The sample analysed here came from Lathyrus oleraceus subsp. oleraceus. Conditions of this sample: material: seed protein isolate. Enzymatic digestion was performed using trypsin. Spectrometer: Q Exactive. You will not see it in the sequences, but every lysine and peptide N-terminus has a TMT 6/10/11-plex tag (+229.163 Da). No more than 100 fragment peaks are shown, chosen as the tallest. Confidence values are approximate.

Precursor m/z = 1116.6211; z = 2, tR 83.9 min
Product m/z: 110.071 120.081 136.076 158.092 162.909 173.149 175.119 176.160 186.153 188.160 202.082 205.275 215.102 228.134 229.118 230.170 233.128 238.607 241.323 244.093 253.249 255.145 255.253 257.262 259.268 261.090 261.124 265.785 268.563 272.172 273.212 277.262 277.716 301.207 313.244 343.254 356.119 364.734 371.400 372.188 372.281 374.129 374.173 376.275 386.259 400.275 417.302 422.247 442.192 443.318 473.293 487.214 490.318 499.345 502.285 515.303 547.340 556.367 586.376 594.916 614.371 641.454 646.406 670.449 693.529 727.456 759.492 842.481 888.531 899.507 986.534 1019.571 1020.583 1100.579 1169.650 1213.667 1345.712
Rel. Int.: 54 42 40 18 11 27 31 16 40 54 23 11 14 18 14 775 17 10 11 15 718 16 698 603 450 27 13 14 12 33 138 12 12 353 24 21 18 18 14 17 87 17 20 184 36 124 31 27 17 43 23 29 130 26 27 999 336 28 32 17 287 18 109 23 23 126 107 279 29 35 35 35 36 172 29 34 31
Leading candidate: AVDVLDGSNIMELVGNK
Confidence in the match: almost certain
Mods: only the fixed ones; Chemical formula: C91[13C]8H168N22[15N]2O31S; Calculated mass: 2231.2237 Da; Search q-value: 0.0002; Neutral mass: 2231.228 Da; Order not fixed by the main ion series: none
Peak assignments: 376.275 is y1; 490.318 is y2; 547.340 is y3; 646.406 is y4; 759.492 is y5; 888.531 is y6; 1019.571 is y7; 301.207 is b1; 400.275 is b2; 515.303 is b3; 614.371 is b4; 727.456 is b5; 842.481 is b6; 899.507 is b7; 986.534 is b8; 1100.579 is b9; 1213.667 is b10; 473.293 is y2-17; 273.212 is a1; 372.281 is a2; 586.376 is a4; 202.082 is SN internal; 215.102 is VD internal; 228.134 is NI internal; 229.118 is LD internal; 261.090 is ME internal; 372.188 is GSNI internal; 374.129 is DGSN internal; 374.173 is IME internal; 230.170 is whole tag; 1020.583 is y7 13C